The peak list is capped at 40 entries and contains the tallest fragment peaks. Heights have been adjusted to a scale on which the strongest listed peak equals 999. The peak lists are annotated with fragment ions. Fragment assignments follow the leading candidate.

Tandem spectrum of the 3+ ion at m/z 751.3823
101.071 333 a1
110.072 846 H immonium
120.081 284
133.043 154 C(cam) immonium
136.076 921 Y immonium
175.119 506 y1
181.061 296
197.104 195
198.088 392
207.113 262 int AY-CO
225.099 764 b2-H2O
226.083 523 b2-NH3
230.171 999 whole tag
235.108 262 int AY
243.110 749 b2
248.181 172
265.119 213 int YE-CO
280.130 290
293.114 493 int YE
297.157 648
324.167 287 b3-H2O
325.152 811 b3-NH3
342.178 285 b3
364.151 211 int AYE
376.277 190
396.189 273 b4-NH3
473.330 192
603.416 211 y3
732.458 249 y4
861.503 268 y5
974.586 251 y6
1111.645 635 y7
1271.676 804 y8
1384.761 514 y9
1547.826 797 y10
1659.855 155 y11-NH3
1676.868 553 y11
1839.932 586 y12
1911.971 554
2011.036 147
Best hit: QNVAYEYLC[+57.0215]HLEEAK[+229.1629]R (99%)
Theoretical neutral mass: 2251.1258 Da
Intensity explained: 81%
Backbone bonds with an ion: 13 of 15
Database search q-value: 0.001

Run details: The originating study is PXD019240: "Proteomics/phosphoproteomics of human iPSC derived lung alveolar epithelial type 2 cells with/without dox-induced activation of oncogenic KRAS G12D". The origin of the sample is Homo sapiens. Experimental condition: strain: iPSC line with NKX2-1 GFP and SFTPC tdTomato reporters; material: iPSC-derived alveolar epithelial type 2 cells; genotype: doxycycline-inducible KRAS G12D in AAVS1; extract: whole proteome; tmt mix: doxycycline vs vehicle. Proteolytic enzyme: trypsin. These spectra were measured on Q Exactive HF-X. Fragment m/z values are singly charged equivalents where a charge could be assigned, and as recorded otherwise.